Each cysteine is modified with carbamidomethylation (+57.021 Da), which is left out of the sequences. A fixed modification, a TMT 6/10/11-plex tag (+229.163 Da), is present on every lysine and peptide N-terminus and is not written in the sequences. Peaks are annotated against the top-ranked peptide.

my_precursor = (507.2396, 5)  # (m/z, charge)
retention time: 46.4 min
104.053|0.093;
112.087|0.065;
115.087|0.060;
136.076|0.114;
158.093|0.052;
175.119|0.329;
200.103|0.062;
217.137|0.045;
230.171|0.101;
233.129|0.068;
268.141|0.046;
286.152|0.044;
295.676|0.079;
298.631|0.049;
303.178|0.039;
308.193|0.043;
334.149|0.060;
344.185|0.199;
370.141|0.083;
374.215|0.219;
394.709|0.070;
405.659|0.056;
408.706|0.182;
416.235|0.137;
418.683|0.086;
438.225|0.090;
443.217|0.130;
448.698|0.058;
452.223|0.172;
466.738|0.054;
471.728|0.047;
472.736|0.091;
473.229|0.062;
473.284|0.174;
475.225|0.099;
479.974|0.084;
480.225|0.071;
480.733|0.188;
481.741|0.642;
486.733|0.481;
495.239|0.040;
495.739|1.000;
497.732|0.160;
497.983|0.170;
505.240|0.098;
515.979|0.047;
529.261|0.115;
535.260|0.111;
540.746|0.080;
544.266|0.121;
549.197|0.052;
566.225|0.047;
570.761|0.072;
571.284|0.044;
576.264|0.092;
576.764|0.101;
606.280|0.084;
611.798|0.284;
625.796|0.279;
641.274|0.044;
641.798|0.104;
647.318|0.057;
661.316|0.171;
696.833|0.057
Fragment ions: y1 +R at 175.12, y2 +Q at 303.18, y3 +A at 374.22, y4 +V at 473.28, y8++ at 448.70, y9++ +L at 505.24, y10++ +M at 570.76, y11++ +A at 606.28, y12++ +A at 641.80, b2 +AD at 416.24, b4++ +RD at 344.19, b5++ +E at 408.71, b6++ +S at 452.22, b7++ +S at 495.74, b8++ +P at 544.27, b9++ +Y at 625.80, b10++ +A at 661.32, b11++ +A at 696.83, y1-NH3 at 158.09, y2-NH3 at 286.15, b6-H2O++ at 443.22, b7-H2O++ at 486.73, b8-H2O++ at 535.26, internal AQ at 200.10, immonium M at 104.05, immonium R-NH3 at 112.09, immonium Y at 136.08, whole tag at 230.17
Matches:
1) ADRDESSPYAAMLAAQDVAQR plus a calcium ion in place of two protons (+37.947 Da), site not determined (confidence 90%)
From protein: Small ribosomal subunit protein uS11 (Rps14, P62264) | Location: 64-84

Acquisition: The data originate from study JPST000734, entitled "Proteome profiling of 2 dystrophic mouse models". The sample under study is from Mus musculus. Digestion enzyme: trypsin. Mass spectrometer: Q Exactive. Fragmentation method: HCD.